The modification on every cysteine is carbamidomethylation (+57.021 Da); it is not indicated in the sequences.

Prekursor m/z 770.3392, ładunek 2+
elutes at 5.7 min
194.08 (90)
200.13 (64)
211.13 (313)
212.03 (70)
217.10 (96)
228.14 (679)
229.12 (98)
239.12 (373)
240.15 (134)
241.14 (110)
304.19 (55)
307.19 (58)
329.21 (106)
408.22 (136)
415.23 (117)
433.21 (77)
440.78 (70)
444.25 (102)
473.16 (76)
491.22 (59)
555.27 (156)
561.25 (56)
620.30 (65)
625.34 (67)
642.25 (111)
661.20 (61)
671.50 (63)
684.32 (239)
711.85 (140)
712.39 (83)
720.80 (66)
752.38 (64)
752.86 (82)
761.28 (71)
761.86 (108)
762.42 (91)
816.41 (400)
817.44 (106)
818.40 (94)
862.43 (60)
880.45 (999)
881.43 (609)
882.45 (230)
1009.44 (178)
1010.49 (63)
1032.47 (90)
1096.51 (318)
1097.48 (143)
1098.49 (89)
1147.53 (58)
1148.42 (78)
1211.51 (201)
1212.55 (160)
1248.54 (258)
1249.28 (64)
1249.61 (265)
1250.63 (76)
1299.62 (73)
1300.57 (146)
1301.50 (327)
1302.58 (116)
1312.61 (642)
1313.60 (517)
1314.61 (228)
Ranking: {"VQTDSEPVEM[Oxidation]TCK": "99%"}
Formula: C61H102N16O26S2
Monoisotopic mass: 1538.6593 Da
Mass error: +3.0 ppm
Explained intensity: 56%
Bonds covered: 10 of 12
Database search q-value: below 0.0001
Source protein: glycine--tRNA ligase (Nmar_0063, A9A554)
Taxon: Nitrosopumilus maritimus
Neutral mass: 1538.664 Da
Order not fixed by the main ion series: P7-V8, C12-K13
Labelled peaks:
307.19,y2
408.22,y3
555.27,y4
684.32,y5
880.45,y7
440.78,y7++
1009.44,y8
1096.51,y9
1211.51,y10
1312.61,y11
720.80,y12++
228.14,b2
329.21,b3
444.25,b4
862.43,y7-H2O
711.85,y12-H2O++
211.13,b2-NH3
642.25,b6-H2O
200.13,a2
761.28,p-H2O++
881.43,y7 isotope
1010.49,y8 isotope
1097.48,y9 isotope
1212.55,y10 isotope
1313.60,y11 isotope

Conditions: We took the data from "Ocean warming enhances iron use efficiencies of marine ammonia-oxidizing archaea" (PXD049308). Sample origin: Nitrosopumilus maritimus SCM1. Recorded for this sample: strain: SCM1; material: whole cells; medium: trace metal clean medium with 1 mM ammonia. Digestion: trypsin. The mass spectrometer was Orbitrap Fusion. Fragment m/z values are accurate only to about 0.5.